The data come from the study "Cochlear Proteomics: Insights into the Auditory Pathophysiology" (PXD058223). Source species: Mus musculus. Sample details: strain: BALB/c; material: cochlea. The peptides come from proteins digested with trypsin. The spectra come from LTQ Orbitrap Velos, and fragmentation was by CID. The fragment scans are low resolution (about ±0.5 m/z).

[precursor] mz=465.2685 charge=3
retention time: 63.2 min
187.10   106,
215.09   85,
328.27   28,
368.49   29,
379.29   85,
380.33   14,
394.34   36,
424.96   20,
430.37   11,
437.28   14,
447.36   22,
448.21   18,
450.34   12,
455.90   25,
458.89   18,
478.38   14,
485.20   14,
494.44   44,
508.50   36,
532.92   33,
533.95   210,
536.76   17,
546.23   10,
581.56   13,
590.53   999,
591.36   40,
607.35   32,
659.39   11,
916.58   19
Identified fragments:
590.53,y(10)(2+)
533.95,y(9)(2+)
187.10,a(2)
215.09,b(2)
379.29,y(3)
508.50,b(9)(2+)
394.34,b(7)(2+)
607.35,y(5)
368.49,y(6)(2+)
328.27,b(3)
447.36,a(4)
916.58,b(8)
478.38,y(4)
380.33,y(3) 13C
659.39,b(6)
Ranking:
1. DVLFAIKEVGFR | 99%
Modified residues: none
Calculated monoisotopic mass: 1392.7765 Da
Mass error: +5.1 ppm
Observed mass: 1392.784 Da
Residues the ladder does not order: D1-V2, F4-I6, G10-R12